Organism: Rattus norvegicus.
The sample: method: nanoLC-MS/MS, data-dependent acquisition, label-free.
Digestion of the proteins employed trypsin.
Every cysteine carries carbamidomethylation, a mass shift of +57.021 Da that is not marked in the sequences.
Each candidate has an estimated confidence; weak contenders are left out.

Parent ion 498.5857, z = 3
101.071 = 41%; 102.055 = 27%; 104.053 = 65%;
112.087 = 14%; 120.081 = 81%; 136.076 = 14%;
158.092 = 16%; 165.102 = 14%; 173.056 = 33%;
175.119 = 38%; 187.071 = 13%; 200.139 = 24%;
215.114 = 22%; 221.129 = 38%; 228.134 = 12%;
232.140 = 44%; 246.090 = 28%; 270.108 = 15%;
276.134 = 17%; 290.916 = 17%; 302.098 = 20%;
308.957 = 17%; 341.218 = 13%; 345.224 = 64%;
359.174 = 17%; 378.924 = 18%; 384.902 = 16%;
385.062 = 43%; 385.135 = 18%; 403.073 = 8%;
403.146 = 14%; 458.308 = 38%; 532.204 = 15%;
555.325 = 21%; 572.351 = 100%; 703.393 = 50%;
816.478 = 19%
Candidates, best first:
#1 DGETFQLMNLLGR (prob. 99%)
Molecular formula: C64H104N18O21S
Calculated mass: 1492.7344 Da
Error: +0.6 ppm
Share of listed intensity explained: 81%
Bonds covered: 10 of 12
Ion assignments: 101.071 immonium Q, 102.055 immonium E, 104.053 immonium M, 112.087 immonium R-NH3, 120.081 immonium F, 158.092 y(1)-NH3, 173.056 b(2), 175.119 y(1), 187.071 int GE, 200.139 int NL-CO, 215.114 y(2)-NH3, 228.134 int NL, 232.140 y(2), 246.090 int MN, 276.134 int FQ, 302.098 b(3), 341.218 int NLL, 345.224 y(3), 359.174 int LMN, 385.135 b(4)-H2O, 403.146 b(4), 458.308 y(4), 532.204 b(5)-H2O, 555.325 y(5)-NH3, 572.351 y(5), 703.393 y(6), 816.478 y(7)